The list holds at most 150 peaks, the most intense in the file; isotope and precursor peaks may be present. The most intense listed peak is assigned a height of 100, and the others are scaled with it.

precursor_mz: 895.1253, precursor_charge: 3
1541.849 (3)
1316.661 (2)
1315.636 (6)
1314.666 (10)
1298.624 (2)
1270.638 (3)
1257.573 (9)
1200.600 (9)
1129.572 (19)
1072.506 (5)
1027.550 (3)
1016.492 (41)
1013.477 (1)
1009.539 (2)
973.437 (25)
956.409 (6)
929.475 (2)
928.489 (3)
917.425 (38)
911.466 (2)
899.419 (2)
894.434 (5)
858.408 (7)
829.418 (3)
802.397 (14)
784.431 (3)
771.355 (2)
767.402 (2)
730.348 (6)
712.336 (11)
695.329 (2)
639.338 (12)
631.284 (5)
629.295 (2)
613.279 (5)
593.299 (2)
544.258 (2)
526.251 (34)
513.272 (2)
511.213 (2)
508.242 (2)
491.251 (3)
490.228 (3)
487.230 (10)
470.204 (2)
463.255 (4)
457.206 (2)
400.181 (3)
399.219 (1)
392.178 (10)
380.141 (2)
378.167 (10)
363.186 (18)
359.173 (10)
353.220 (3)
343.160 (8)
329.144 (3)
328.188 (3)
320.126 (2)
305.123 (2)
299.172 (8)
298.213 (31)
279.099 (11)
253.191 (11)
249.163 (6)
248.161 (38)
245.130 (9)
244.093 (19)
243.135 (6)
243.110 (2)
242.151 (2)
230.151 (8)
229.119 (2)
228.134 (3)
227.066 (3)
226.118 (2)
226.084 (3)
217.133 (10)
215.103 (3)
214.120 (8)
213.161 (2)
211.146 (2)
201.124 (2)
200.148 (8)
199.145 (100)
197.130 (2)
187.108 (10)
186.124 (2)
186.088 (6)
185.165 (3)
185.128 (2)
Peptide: VVVPFNQGSVQDVNALVDYIYDTK
Conf.: 99%
Calculated monoisotopic mass: 2682.3541 Da | Mass error: -0.0 ppm | Share of listed intensity explained: 78% | Cleavages seen: 16 of 23 | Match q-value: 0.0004 | From protein: Fatty acid synthase subunit alpha (SMACR_00841, A0A8S8ZM27) | Protein positions: 260-283 | Observed mass: 2682.354 Da | Residues whose order the peaks leave open: P4-Q7, G8-S9, Q11-D12, T23-K24
Fragment annotation: 199.15 -> b2, 1016.49 -> y8, 248.16 -> y2, 917.43 -> y7, 526.25 -> y4, 298.21 -> b3, 1129.57 -> y9, 244.09 -> int(QD), 363.19 -> y3, 802.40 -> y6, 639.34 -> y5, 279.10 -> int(DY), 1314.67 -> y11, 378.17 -> int(VDY), 392.18 -> int(DYI), 487.23 -> int(PFNQ), 187.11 -> int(SV), 217.13 -> int(PF-CO), 359.17 -> int(PFN), 1200.60 -> y10, 245.13 -> int(PF), 200.15 -> b2 iso1, 343.16 -> int(VQD), 214.12 -> int(VN), 299.17 -> int(NAL), 230.15 -> y2-H2O, 249.16 -> y2 iso1, 186.09 -> int(QG), 631.28 -> int(PFNQGS), 928.49 -> b9, 491.25 -> int(LVDY), 215.10 -> int(DV), 228.13 -> int(VQ), 328.19 -> int(LVD), 1270.64 -> b12, 329.14 -> int(DVN), 1027.55 -> b10, 185.17 -> int(LV-CO), 400.18 -> int(DVNA), 784.43 -> b7, 1009.54 -> b10-H2O, 508.24 -> y4-H2O, 767.40 -> b7-NH3, 213.16 -> int(LV), 186.12 -> int(VN-CO), 911.47 -> b9-NH3, 197.13 -> int(VP), 243.11 -> int(NQ), 899.42 -> y7-H2O, 185.13 -> int(AL), 457.21 -> int(QDVN)

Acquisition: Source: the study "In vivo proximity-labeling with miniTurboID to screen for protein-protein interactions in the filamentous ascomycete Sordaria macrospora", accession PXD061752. organism=Sordaria macrospora. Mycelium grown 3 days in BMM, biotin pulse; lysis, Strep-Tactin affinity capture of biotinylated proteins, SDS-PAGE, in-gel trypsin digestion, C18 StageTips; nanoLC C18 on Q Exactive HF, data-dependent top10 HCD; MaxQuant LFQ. The proteins were cleaved with trypsin. Run on Q Exactive HF. The peak lists were processed by MaxQuant, which moves fragments of known charge to their 1+ m/z.